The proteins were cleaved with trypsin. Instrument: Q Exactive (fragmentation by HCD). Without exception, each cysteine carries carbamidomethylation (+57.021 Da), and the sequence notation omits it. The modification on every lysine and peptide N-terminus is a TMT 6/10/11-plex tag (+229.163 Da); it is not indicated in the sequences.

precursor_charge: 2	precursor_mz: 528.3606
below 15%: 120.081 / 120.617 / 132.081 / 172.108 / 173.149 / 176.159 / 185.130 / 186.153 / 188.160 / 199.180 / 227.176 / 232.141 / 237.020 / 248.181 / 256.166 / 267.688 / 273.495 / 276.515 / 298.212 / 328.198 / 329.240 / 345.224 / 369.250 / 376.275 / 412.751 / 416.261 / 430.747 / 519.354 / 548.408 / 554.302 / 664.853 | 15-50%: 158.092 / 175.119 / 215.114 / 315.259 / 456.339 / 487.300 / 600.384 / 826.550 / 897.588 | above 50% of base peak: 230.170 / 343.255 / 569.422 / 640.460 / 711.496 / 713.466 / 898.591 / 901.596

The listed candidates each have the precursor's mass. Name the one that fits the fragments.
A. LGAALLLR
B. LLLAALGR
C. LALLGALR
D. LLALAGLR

Pick B, LLLAALGR.

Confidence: 0.99
Fragment matches: 158.09 is y(1)-NH3+; 175.12 is y(1)+; 185.13 is LA internal; 199.18 is LL-CO internal; 215.11 is y(2)-NH3+; 227.18 is LL internal; 230.17 is tag ion; 232.14 is y(2)+; 256.17 is LAA internal; 298.21 is LLA internal; 315.26 is a(1)+; 328.20 is y(3)-NH3+; 343.26 is b(1)+; 345.22 is y(3)+; 369.25 is LLAA internal; 416.26 is y(4)+; 456.34 is b(2)+; 487.30 is y(5)+; 519.35 is precursor-H2O++; 569.42 is b(3)+; 600.38 is y(6)+; 640.46 is b(4)+; 711.50 is b(5)+; 713.47 is y(7)+